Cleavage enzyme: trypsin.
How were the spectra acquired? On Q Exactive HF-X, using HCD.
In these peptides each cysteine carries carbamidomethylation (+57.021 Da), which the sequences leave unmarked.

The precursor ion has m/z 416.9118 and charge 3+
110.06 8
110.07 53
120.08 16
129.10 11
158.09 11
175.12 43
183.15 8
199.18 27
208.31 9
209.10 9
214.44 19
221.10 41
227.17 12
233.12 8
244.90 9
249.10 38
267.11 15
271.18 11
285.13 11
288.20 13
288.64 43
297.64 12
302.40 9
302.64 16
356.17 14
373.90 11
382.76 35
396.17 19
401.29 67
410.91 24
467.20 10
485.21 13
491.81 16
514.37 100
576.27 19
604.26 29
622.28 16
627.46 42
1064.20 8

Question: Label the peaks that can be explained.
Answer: [(175.12, "y1 +R"), (288.20, "y2 +L"), (401.29, "y3 +I"), (514.37, "y4 +L"), (627.46, "y5 +L"), (382.76, "y6 2+ +H"), (491.81, "y8 2+ +FA"), (267.11, "b2 +EH"), (485.21, "b4 +FA"), (622.28, "b5 +H"), (158.09, "y1-NH3"), (271.18, "y2-NH3"), (249.10, "b2-H2O"), (396.17, "b3-H2O"), (467.20, "b4-H2O"), (604.26, "b5-H2O"), (302.64, "b5-H2O 2+"), (410.91, "p-H2O 3+"), (199.18, "int(LL-CO)"), (209.10, "int(AH)"), (227.17, "int(LL)"), (285.13, "int(HF)"), (356.17, "int(HFA)"), (110.07, "imm H"), (120.08, "imm F")]

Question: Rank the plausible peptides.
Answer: EHFAHLLILR
Reliability: high, 99%
Could also be: none

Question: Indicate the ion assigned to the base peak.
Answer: That's y4 at m/z 514.37, in other words the last 4 residues (LILR), charge 1+.